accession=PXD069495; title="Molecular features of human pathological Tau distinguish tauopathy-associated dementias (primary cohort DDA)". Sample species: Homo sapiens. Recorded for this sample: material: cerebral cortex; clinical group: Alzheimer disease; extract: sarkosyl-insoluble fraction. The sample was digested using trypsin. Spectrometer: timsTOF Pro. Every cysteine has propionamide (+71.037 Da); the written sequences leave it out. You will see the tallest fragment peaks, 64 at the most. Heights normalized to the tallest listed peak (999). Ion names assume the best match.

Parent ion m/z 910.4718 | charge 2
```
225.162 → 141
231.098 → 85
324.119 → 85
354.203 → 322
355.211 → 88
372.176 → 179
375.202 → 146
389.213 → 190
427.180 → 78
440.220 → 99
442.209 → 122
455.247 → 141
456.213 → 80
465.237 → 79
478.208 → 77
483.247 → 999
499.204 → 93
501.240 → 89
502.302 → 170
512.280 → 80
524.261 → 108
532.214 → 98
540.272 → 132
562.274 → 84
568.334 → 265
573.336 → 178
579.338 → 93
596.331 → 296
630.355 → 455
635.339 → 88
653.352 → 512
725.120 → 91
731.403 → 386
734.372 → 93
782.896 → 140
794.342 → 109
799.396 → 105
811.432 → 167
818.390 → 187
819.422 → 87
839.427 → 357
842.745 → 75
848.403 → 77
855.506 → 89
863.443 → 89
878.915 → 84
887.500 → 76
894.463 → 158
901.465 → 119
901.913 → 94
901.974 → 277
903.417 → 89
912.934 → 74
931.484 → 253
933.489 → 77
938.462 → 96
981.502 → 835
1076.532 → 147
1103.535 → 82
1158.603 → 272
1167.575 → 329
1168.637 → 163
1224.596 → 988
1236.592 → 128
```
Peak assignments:
818.390  y7
931.484  y8
1158.603  y10
375.202  b3
532.214  b4-17
901.465  precursor-18^2
901.974  precursor-17^2
Ranked matches:
1. QFVCINILEDTQAVR, good
PTMs: only the fixed ones
Formula: C79H130N22O25S
Theoretical neutral mass: 1818.9298 Da
Precursor error: -0.4 ppm
Bond coverage: 4 of 14
Source protein: WD repeat-containing protein 47 (WDR47, O94967)
Organism: Homo sapiens
Observed mass: 1818.929 Da